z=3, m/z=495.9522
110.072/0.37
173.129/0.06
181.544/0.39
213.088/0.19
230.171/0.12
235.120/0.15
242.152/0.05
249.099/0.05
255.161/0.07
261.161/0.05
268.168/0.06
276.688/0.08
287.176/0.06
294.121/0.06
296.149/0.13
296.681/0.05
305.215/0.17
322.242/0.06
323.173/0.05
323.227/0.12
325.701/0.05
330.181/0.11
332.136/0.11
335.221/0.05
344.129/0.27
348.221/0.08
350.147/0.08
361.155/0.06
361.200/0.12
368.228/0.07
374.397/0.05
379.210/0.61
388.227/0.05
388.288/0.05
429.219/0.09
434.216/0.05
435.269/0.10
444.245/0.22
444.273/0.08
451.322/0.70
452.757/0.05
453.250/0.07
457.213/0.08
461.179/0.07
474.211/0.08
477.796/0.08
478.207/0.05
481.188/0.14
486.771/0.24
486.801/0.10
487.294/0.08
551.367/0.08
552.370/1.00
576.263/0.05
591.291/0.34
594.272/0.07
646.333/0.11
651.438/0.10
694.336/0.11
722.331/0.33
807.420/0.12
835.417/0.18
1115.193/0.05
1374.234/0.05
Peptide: LQHPDMLVTK[TMTpro], probability 99%
Formula: C60[13C]7H113N15[15N]2O18S; Share of listed intensity explained: 60%; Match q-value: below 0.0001; Protein match: Band 4.1-like protein 1 (Epb41l1, Q9Z2H5); Position in protein: 849-858; Observed mass: 1484.835 Da
Peaks accounted for:
110.072/0.37 "H immonium"
173.129/0.06 "?"
181.544/0.39 "?"
213.088/0.19 "int. PD"
230.171/0.12 "?"
235.120/0.15 "int. HP"
242.152/0.05 "b2"
249.099/0.05 "?"
255.161/0.07 "?"
261.161/0.05 "?"
268.168/0.06 "?"
276.688/0.08 "y2++"
287.176/0.06 "?"
294.121/0.06 "?"
296.149/0.13 "b5++"
296.681/0.05 "?"
305.215/0.17 "cleaved tag"
322.242/0.06 "?"
323.173/0.05 "?"
323.227/0.12 "?"
325.701/0.05 "?"
330.181/0.11 "?"
332.136/0.11 "?"
335.221/0.05 "?"
344.129/0.27 "int. PDM"
348.221/0.08 "?"
350.147/0.08 "int. HPD"
361.155/0.06 "?"
361.200/0.12 "b3-H2O"
368.228/0.07 "?"
374.397/0.05 "?"
379.210/0.61 "b3"
388.227/0.05 "?"
388.288/0.05 "?"
429.219/0.09 "?"
434.216/0.05 "?"
435.269/0.10 "?"
444.245/0.22 "?"
444.273/0.08 "?"
451.322/0.70 "y1"
452.757/0.05 "?"
453.250/0.07 "?"
457.213/0.08 "int. PDML"
461.179/0.07 "?"
474.211/0.08 "?"
477.796/0.08 "?"
478.207/0.05 "int. QHPD"
481.188/0.14 "int. HPDM"
486.771/0.24 "?"
486.801/0.10 "?"
487.294/0.08 "?"
551.367/0.08 "?"
552.370/1.00 "y2"
576.263/0.05 "?"
591.291/0.34 "b5"
594.272/0.07 "?"
646.333/0.11 "?"
651.438/0.10 "y3"
694.336/0.11 "a6"
722.331/0.33 "b6"
807.420/0.12 "a7"
835.417/0.18 "b7"
1115.193/0.05 "?"
1374.234/0.05 "?"

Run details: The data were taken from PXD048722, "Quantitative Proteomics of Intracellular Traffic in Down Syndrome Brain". In terms of species, the sample is from Mus musculus. Conditions of this sample: strain: Ts65Dn x B6C3F1 offspring; material: cerebral cortex synaptic fraction; extract: Triton-insoluble synaptic fraction. Proteolysis: trypsin. The experiment used Orbitrap Fusion as its mass spectrometer.